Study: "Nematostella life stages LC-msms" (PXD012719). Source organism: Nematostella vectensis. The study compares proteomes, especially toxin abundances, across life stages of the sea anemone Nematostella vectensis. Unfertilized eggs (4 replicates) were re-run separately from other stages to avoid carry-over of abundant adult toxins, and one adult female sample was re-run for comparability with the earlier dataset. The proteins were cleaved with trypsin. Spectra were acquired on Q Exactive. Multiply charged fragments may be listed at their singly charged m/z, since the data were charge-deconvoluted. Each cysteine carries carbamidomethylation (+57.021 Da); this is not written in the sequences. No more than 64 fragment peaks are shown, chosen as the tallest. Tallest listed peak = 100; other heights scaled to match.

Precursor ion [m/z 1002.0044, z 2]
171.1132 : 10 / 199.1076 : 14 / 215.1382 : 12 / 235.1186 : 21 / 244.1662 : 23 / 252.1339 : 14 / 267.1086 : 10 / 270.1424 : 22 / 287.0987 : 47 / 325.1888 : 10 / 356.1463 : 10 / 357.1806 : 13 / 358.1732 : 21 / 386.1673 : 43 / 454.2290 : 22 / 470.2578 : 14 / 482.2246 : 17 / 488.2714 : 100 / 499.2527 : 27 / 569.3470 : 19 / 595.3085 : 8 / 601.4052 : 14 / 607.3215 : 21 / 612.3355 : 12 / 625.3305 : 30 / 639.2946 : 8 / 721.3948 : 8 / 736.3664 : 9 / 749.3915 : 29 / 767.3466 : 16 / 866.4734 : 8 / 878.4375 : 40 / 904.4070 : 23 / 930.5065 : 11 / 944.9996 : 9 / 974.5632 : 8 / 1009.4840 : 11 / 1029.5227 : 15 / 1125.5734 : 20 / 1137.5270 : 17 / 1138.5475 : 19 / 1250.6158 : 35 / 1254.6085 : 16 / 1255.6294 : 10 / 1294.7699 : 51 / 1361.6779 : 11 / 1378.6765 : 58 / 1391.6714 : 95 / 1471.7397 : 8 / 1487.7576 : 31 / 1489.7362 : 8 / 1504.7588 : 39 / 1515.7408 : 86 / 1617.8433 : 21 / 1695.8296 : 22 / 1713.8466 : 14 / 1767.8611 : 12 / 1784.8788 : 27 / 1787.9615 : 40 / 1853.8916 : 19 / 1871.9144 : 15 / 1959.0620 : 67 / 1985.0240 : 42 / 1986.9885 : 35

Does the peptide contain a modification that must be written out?
No, none to report.

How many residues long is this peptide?
Its length is 18 residues.

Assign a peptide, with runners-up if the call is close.
1. DGNVLLHEMQIQHPTASL	0.99

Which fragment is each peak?
488.2714 y5 | 1391.6714 y12 | 1515.7408 b13 | 1378.6765 b12 | 287.0987 b3 | 386.1673 b4 | 878.4375 b8 | 1504.7588 y13 | 1250.6158 b11 | 625.3305 y6 | 749.3915 b7 | 1784.8788 b16 | 499.2527 b5 | 1695.8296 b15-H2O | 358.1732 a4 | 235.1186 int. HP | 1617.8433 y14 | 607.3215 y6-H2O | 1125.5734 y10 | 1853.8916 b17-H2O | 1137.5270 b10 | 482.2246 b5-NH3 | 1254.6085 y11 | 1871.9144 b17 | 470.2578 y5-H2O | 1713.8466 b15 | 199.1076 int. PT | 1767.8611 b16-NH3 | 612.3355 b6 | 1009.4840 b9 | 267.1086 int. HE | 171.1132 int. PT-CO | 736.3664 y7-NH3 | 866.4734 y8 | 721.3948 a7 | 595.3085 b6-NH3

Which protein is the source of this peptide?
Uncharacterized protein (NEMVEDRAFT_v1g160314, A7RLY5), residues 59 to 76.

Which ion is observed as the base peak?
Peak m/z 488.2714 -> y5: the last 5 residues (PTASL), charge 1+.

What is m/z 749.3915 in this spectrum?
The ion b7 accounts for m/z 749.3915: the first 7 residues (DGNVLLH), charge 1+.

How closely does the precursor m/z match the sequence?
The computed m/z is 1002.0044; the error is therefore 0.0 ppm.